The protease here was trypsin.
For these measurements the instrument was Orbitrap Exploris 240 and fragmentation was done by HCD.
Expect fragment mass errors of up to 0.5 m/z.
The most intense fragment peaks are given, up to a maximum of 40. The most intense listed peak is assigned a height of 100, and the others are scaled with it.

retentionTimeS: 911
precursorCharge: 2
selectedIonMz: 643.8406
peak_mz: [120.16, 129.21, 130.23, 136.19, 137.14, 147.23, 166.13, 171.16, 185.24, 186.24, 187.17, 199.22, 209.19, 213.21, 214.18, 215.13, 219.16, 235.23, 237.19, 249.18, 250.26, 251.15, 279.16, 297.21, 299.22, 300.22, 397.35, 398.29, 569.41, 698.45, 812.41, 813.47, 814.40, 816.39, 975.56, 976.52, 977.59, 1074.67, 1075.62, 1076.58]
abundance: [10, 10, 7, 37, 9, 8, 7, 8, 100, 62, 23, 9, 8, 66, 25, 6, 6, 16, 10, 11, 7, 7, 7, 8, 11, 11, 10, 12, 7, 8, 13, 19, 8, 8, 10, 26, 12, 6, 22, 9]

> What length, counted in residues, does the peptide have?
It contains 11 residues.

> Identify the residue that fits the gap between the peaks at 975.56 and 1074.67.
The two peaks differ by 99.11; this matches valine (V), residue mass 99.07.

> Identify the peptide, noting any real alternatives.
LVVYDENGHLK
Assignment confidence: 99%

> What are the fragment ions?
147.23,y1
397.35,y3
812.41,y7
975.56,y8
1074.67,y9
213.21,b2
129.21,y1-H2O
816.39,b7-NH3
185.24,a2
136.19,imm(Y)

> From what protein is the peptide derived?
Larval-specific very high density lipoprotein precursor (726182, A0A7M6UWP8), residues 108 to 118.